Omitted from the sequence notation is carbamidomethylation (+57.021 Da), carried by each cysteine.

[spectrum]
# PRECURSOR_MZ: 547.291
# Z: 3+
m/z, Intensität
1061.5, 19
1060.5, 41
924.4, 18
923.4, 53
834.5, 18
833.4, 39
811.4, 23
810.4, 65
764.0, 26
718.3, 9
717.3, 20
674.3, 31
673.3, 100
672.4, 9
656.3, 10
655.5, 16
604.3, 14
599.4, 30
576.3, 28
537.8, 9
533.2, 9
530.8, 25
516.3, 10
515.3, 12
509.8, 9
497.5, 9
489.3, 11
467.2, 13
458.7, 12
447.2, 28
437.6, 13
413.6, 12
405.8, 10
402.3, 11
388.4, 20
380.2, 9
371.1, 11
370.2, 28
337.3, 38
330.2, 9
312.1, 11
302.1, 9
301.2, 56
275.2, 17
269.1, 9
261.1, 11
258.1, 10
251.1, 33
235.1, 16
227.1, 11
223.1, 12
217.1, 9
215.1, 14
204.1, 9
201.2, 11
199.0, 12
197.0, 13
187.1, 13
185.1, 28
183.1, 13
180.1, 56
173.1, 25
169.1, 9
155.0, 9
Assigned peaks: 173.1 is a2, 183.1 is b2-H2O, 185.1 is y1, 201.2 is b2, 312.1 is b3-H2O, 330.2 is b3, 337.3 is y5++, 405.8 is y6++, 447.2 is y3, 530.8 is y8++, 576.3 is y4, 599.4 is y9++, 673.3 is y5, 674.3 is y5 isotope, 717.3 is b6, 718.3 is b6 isotope, 764.0 is y12++, 810.4 is y6, 811.4 is y6 isotope, 923.4 is y7, 924.4 is y7 isotope, 1060.5 is y8, 1061.5 is y8 isotope
Peptide call: LSEIHHLHPEYVR(+10.01) [secure, 99%]
Modified residues: a heavy SILAC label on R13 | Matched intensity: 51% | Cleavages seen: 11 of 12 | Source protein: Zinc finger CCCH-type antiviral protein 1 (ZC3HAV1, Q7Z2W4) | Location: 730-742 | Species: Homo sapiens | Observed mass: 1638.851 Da

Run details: This one is from Homo sapiens. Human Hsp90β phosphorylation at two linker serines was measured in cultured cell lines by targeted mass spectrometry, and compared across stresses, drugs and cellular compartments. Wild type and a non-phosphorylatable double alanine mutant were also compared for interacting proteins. Instrument of acquisition: Orbitrap Fusion. Fragment tolerance: 0.5 m/z.